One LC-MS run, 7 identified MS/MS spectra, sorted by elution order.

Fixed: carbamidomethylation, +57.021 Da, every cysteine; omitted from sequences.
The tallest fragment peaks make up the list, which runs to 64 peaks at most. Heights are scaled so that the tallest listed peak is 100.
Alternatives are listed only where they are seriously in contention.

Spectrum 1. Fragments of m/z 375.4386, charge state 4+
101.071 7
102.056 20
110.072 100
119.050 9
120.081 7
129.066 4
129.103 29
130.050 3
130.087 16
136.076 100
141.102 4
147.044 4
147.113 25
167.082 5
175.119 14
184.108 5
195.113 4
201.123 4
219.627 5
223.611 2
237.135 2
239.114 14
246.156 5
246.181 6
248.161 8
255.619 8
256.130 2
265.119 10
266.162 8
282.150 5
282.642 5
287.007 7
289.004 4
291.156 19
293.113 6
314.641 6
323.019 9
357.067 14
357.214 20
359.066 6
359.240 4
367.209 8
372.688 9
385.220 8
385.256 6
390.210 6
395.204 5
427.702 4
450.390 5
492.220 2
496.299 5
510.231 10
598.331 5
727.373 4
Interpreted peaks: {"imm(H)": 110.072, "imm(Y)": 136.076, "y_1-H2O": 129.103, "y_1": 147.113, "imm(E)": 102.056, "y_5-NH3^2": 291.156, "y_1-NH3": 130.087, "internal-HT": 239.114, "internal-YE-CO": 265.119, "b_4": 510.231, "y_3": 385.220, "b_4^2": 255.619, "b_2": 266.162, "y_2": 248.161, "a_3": 367.209, "internal-YE": 293.113, "y_5": 598.331, "b_3": 395.204, "y_3-H2O^2": 184.108, "y_6": 727.373, "b_4-H2O": 492.220, "internal-VH": 237.135}
First choice: HKEDVYENVHTK
P(correct): 0.99
Close rivals: none found
Precursor mass error: +2.7 ppm
Explained intensity: 68%
Cleavages seen: 8 of 11
Protein's organism: Equus caballus

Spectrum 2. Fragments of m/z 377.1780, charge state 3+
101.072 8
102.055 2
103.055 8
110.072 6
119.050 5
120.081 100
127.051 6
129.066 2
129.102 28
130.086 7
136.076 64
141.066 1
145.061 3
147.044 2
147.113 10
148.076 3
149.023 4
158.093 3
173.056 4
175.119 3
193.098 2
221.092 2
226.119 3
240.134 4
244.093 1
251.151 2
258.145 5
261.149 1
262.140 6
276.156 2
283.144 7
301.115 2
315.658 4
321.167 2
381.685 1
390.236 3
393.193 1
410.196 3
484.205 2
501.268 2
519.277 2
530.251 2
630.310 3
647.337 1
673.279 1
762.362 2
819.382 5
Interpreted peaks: {"imm(F)": 120.081, "imm(Y)": 136.076, "y_1-H2O": 129.102, "y_1": 147.113, "imm(Q)": 101.072, "y_1-NH3": 130.086, "a_2": 283.144, "y_2": 262.140, "internal-EK": 258.145, "y_7": 819.382, "y_5-NH3^2": 315.658, "internal-EK-H2O": 240.134, "internal-GD": 173.056, "y_7^2": 410.196, "y_3": 390.236, "y_5-NH3": 630.310, "internal-GD-CO": 145.061, "y_4": 519.277, "internal-YG-CO": 193.098, "y_4-H2O": 501.268, "imm(E)": 102.055, "internal-GDQ": 301.115, "y_6": 762.362, "internal-YG": 221.092, "internal-DQ": 244.093, "y_5": 647.337, "y_6^2": 381.685}
First choice: FYGDQEKDK
P(correct): 0.99
Close rivals: none found
Precursor mass error: +3.0 ppm
Explained intensity: 83%
Cleavages seen: 7 of 8

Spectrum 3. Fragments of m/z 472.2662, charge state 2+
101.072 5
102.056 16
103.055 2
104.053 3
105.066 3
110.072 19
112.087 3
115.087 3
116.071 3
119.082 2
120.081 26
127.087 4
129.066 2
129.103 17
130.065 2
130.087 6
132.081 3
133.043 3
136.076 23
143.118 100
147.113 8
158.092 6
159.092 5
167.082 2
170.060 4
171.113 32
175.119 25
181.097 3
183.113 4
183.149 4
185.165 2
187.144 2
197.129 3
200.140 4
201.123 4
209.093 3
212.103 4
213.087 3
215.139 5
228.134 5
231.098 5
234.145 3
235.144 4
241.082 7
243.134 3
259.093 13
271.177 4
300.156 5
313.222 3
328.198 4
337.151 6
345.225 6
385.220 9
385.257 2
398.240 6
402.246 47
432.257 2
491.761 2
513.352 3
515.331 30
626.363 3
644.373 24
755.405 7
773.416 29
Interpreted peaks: {"a_1": 143.118, "y_3": 402.246, "b_1": 171.113, "y_4": 515.331, "y_6": 773.416, "y_1": 175.119, "y_5": 644.373, "imm(E)": 102.056, "internal-EE": 259.093, "y_3-NH3": 385.220, "internal-EE-H2O": 241.082, "y_6-H2O": 755.405, "y_1-NH3": 158.092, "internal-LN": 228.134, "b_2": 300.156, "internal-EE-CO": 231.098, "internal-EI-CO": 215.139, "internal-LN-CO": 200.140, "imm(R-NH3)": 112.087, "internal-EI": 243.134, "y_5-H2O": 626.363}
First choice: (+42.01)-KEEILNR
P(correct): 0.90
Close rivals: K(+42.01)EEILNR (prob. 0.10)
Precursor mass error: +4.7 ppm
Explained intensity: 63%
Cleavages seen: 5 of 6

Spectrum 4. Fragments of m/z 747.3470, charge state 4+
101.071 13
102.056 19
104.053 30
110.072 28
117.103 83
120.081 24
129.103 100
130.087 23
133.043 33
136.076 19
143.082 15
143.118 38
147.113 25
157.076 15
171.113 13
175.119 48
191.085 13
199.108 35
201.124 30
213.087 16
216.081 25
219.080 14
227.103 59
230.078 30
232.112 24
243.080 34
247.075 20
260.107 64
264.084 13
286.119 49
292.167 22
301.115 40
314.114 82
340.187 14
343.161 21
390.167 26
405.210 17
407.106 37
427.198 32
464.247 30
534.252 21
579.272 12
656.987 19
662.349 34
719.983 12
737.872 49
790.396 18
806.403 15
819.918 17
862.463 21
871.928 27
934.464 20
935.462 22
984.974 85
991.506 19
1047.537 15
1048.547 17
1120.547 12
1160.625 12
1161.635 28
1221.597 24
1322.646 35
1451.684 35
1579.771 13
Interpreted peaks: {"y_16^2": 984.974, "b_2": 260.107, "y_1": 175.119, "internal-NDA": 301.115, "internal-CMD": 407.106, "y_11": 1322.646, "y_12": 1451.684, "y_5": 662.349, "imm(C(cam))": 133.043, "imm(M)": 104.053, "y_14^2": 871.928, "internal-PEY": 390.167, "a_2": 232.112, "y_10": 1221.597, "y_7": 862.463, "y_4": 534.252, "internal-DLN": 343.161, "y_16^3": 656.987, "imm(E)": 102.056, "y_8": 991.506, "imm(Y)": 136.076, "y_13^2": 790.396, "y_3": 405.210, "y_13": 1579.771, "y_9": 1120.547}
First choice: VCMDLNDAVPEYKETTEESIKETER
P(correct): 0.99
Close rivals: none found
Precursor mass error: +0.2 ppm
Explained intensity: 40%
Cleavages seen: 14 of 24

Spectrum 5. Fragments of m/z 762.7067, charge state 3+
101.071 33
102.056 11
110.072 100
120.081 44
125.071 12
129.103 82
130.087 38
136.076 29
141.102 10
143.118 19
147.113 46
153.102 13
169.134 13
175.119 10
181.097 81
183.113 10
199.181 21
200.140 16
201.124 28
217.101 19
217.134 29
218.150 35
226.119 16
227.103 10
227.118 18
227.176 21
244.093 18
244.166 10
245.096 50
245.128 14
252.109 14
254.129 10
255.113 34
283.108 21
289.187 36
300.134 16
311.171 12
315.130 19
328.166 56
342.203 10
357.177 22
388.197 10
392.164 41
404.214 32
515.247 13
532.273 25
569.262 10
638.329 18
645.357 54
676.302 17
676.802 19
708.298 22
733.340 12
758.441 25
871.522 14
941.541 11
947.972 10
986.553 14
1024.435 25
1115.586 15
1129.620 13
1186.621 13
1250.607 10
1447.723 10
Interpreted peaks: {"imm(H)": 110.072, "y_1-H2O": 129.103, "b_2-CH4SO": 181.097, "b_3-CH4SO": 328.166, "y_6": 645.357, "b_2": 245.096, "y_1": 147.113, "imm(F)": 120.081, "b_3": 392.164, "y_1-NH3": 130.087, "y_3": 289.187, "y_2": 218.150, "imm(Q)": 101.071, "y_4": 404.214, "internal-PF-CO": 217.134, "y_2-NH3": 201.124, "y_7": 758.441, "y_5": 532.273, "b_13^2": 708.298, "internal-LQD": 357.177, "internal-LL": 227.176, "internal-LL-CO": 199.181, "internal-QDA": 315.130, "a_2": 217.101, "b_6-CH4SO": 638.329, "internal-QD": 244.093, "y_2-H2O": 200.140, "y_10": 1115.586, "internal-PF": 245.128, "internal-NH": 252.109, "y_8": 871.522, "y_9": 986.553, "y_5-NH3": 515.247, "internal-PVN": 311.171, "imm(E)": 102.056, "y_14": 1447.723, "internal-DLL": 342.203, "y_18^2": 947.972}
First choice: M(+15.99)PFPVNHGTSSEDLLLQDAAK
P(correct): 0.99
Close rivals: none found
Precursor mass error: -0.7 ppm
Explained intensity: 75%
Cleavages seen: 13 of 20
Protein's organism: Equus caballus

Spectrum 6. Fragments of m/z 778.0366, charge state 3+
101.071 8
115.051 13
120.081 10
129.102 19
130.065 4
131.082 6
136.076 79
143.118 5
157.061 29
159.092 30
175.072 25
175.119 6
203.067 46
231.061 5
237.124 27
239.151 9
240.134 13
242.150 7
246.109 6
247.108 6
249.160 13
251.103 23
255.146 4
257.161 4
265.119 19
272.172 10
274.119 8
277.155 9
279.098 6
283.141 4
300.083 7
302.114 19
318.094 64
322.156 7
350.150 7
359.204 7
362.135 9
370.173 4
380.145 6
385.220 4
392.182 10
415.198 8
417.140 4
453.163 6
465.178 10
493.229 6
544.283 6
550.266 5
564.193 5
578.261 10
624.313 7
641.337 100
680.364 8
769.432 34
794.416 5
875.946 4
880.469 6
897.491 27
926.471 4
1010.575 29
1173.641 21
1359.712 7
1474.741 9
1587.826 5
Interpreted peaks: {"y_6": 641.337, "imm(Y)": 136.076, "b_3": 318.094, "b_2": 203.067, "y_7": 769.432, "imm(W)": 159.092, "y_9": 1010.575, "y_8": 897.491, "internal-YT-CO": 237.124, "a_2": 175.072, "internal-DY-CO": 251.103, "y_10": 1173.641, "internal-YT": 265.119, "internal-DW": 302.114, "internal-YL-CO": 249.160, "internal-DWY": 465.178, "internal-YLD": 392.182, "internal-YLDW": 578.261, "y_2": 272.172, "internal-DYT-H2O": 362.135, "y_12": 1474.741, "internal-YL": 277.155, "internal-DW-CO": 274.119, "imm(Q)": 101.071, "y_11^2": 680.364, "internal-LDW": 415.198, "y_3": 359.204, "internal-WY": 350.150, "y_11": 1359.712, "y_6-NH3": 624.313, "internal-WY-CO": 322.156, "internal-LQ": 242.150, "b_3-H2O": 300.083, "y_1": 175.119, "y_8-NH3": 880.469, "internal-DY": 279.098, "internal-TYLD": 493.229, "internal-YT-H2O": 247.108, "internal-DYT": 380.145, "y_5": 544.283, "internal-DD": 231.061, "y_13": 1587.826, "b_5-H2O": 564.193, "y_13^2": 794.416, "y_2-NH3": 255.146, "internal-PGQ": 283.141, "internal-PGQS": 370.173, "y_14^2": 875.946, "y_7^2": 385.220, "internal-QK": 257.161, "y_15^2": 926.471}
First choice: SDDYTYLDWYLQKPGQSPR
P(correct): 0.99
Close rivals: none found
Precursor mass error: +3.1 ppm
Explained intensity: 86%
Cleavages seen: 16 of 18
Protein's organism: Equus caballus

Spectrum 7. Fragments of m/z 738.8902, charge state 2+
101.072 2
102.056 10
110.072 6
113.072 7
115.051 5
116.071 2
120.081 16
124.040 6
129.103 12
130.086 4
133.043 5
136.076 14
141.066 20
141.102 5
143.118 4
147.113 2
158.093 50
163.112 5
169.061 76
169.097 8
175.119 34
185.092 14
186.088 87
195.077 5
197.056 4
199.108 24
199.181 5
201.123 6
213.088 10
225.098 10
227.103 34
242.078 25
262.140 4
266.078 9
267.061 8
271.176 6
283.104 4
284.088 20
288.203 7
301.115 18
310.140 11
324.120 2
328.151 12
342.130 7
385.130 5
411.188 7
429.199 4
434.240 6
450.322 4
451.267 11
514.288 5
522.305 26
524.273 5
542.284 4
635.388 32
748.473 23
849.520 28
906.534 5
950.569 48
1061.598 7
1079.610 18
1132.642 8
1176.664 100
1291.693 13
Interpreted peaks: {"y_10": 1176.664, "b_2": 186.088, "b_2-NH3": 169.061, "a_2": 158.093, "y_8": 950.569, "internal-PE": 227.103, "y_1": 175.119, "y_5": 635.388, "y_7": 849.520, "y_4": 522.305, "internal-PE-CO": 199.108, "y_6": 748.473, "b_3-NH3": 284.088, "b_3": 301.115, "y_9": 1079.610, "imm(Y)": 136.076, "internal-DP-CO": 185.092, "y_11": 1291.693, "internal-PET": 328.151, "y_3": 451.267, "internal-PET-H2O": 310.140, "internal-DP": 213.088, "imm(E)": 102.056, "internal-DPE": 342.130, "y_9-H2O": 1061.598, "y_2": 288.203, "y_2-NH3": 271.176, "y_3-NH3": 434.240, "internal-PETTL": 542.284, "internal-PETT": 429.199, "b_3-H2O": 283.104, "internal-DPE-H2O": 324.120}
First choice: NADPETTLLAYLR
P(correct): 0.99
Close rivals: none found
Precursor mass error: +2.6 ppm
Explained intensity: 77%
Cleavages seen: 11 of 12

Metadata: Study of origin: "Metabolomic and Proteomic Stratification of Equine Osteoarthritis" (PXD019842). Biological source: Equus caballus. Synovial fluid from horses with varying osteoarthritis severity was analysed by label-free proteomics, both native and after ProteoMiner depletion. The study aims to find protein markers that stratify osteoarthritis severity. Sample details: material: synovial fluid; extract: native (no depletion). Peptides were produced with trypsin as the protease. Instrument = Q Exactive.